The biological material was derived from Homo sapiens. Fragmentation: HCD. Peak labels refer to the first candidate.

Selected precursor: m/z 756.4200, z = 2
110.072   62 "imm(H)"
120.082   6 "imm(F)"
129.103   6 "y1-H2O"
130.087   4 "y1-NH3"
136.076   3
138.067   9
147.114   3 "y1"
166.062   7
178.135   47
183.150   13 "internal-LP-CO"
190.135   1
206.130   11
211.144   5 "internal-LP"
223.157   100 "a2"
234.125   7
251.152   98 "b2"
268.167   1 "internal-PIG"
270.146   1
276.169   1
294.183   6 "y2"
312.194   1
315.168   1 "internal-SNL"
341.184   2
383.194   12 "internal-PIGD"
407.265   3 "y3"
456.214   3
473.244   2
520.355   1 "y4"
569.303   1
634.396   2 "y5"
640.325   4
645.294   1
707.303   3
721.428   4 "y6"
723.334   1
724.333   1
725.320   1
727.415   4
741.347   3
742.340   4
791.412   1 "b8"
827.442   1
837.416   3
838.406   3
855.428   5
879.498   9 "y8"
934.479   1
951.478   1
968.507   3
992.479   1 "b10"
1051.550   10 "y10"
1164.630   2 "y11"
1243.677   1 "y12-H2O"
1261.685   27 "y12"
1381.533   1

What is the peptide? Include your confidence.
HLPIGDSASNLLFK
Confidence in the match: very strong

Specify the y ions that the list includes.
y1, y2, y3, y4, y5, y6, y8, y10, y11 and y12.

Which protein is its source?
CTP synthase 2 (CTPS2, Q9NRF8), residues 271 to 284.

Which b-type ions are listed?
b2, b8 and b10.